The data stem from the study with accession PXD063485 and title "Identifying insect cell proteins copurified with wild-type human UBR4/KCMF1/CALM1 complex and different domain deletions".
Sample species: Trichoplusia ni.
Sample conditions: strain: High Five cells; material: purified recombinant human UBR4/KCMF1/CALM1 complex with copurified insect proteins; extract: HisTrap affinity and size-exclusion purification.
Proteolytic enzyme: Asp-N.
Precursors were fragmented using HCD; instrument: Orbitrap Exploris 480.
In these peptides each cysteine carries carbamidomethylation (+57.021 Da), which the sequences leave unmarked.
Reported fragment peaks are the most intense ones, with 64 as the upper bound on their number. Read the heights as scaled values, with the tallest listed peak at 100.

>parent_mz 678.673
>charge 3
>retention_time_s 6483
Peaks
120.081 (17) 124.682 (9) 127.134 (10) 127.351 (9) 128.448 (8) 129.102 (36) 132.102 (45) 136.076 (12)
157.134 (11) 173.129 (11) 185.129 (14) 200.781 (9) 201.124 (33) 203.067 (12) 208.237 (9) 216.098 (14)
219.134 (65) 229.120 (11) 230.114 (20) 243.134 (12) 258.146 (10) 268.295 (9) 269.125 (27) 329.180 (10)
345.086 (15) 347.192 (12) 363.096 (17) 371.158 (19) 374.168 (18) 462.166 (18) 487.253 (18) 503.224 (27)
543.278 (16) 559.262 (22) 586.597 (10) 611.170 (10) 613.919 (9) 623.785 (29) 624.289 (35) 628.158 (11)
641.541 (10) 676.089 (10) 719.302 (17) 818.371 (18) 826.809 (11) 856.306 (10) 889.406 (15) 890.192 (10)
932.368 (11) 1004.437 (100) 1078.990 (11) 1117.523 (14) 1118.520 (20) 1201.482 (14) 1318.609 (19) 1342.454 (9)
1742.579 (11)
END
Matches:
  DSCVKEVADIEALVGTQSL, probability 0.99
Mods: only the fixed ones
Theoretical neutral mass: 2032.9987 Da
Bonds covered: 12 of 18
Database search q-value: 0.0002
Protein: Xaa-Pro aminopeptidase 3 (LOC113494580, A0A7E5VKQ5)
Organism: Trichoplusia ni
Measured neutral mass: 2032.997 Da
Peak annotations:
132.102,y1 +L
219.134,y2 +S
347.192,y3 +Q
203.067,b2 +DS
363.096,b3 +C
462.166,b4 +V
719.302,b6 +KE
818.371,b7 +V
889.406,b8 +A
1004.437,b9 +D
1117.523,b10 +I
559.262,b10^2
623.785,b11^2 +E
201.124,y2-H2O
329.180,y3-H2O
487.253,y5-H2O
345.086,b3-H2O
157.134,AL-CO internal
185.129,AL internal
216.098,QS internal
229.120,EV internal
230.114,TQ internal
243.134,IE internal
258.146,KE internal
374.168,GTQS internal
624.289,b11^2 isotope